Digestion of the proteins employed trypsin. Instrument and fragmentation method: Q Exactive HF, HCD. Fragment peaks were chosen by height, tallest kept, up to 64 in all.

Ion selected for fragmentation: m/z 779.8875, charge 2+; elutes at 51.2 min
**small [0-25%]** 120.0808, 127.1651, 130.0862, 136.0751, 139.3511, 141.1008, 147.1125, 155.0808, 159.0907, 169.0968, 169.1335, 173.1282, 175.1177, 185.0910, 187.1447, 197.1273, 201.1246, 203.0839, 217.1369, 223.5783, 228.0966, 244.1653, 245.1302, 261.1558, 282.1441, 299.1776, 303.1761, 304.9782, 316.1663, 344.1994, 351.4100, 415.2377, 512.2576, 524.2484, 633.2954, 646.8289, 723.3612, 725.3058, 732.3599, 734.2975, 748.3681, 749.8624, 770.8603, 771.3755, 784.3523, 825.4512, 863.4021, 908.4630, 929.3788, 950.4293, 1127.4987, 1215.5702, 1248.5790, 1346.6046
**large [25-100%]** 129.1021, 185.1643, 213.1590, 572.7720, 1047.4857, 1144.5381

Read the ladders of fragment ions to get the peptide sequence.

The precursor sits at m/z 779.8875 with charge 2+, so the neutral mass is 1557.760 Da.

y ions, from the C-terminus, starting at water plus a proton (19.018):
y1 175.1177: +156.0999 = R
y2 303.1761: +128.0584 = Q
y? 633.2954: +330.1193 = an open gap
y? 732.3599: +99.0645 = V
y? 863.4021: +131.0422 = M
y? 950.4293: +87.0272 = S
y? 1047.4857: +97.0564 = P
y? 1144.5381: +97.0524 = P
y? 1215.5702: +71.0321 = A
y? 1346.6046: +131.0344 = M
Remainder from the last y ion to MH+: 212.16 = a gap, perhaps L/I + V

b-ion series, N-terminus onward, starting at 1.007 (a proton):
b2 213.1590: +212.1517 = a gap, perhaps L/I + V
b3 344.1994: +131.0404 = M
b4 415.2377: +71.0383 = A

So far the sequence reads <212.1517>MAPPSMV<330.1193>QR, with masses in place of the unread parts.

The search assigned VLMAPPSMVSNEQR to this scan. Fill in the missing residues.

212.1517: VL, 212.152 by calculation
330.1193: SNE, 330.118 by calculation
The peptide's calculated mass is 1557.764 Da.

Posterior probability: 0.99
Assigned peaks:
  141.1008 internal-AP-CO
  169.0968 internal-AP
  175.1177 y1
  185.0910 internal-PS
  185.1643 a2
  203.0839 internal-MA
  213.1590 b2
  217.1369 internal-LM-CO
  245.1302 internal-LM
  282.1441 internal-PPS
  303.1761 y2
  316.1663 internal-LMA
  344.1994 b3
  415.2377 b4
  524.2484 y9^2
  572.7720 y10^2
  633.2954 y5
  732.3599 y6
  771.3755 prec-NH3^2
  863.4021 y7
  908.4630 b9-H2O
  950.4293 y8
  1047.4857 y9
  1127.4987 y10-NH3
  1144.5381 y10
  1215.5702 y11
  1346.6046 y12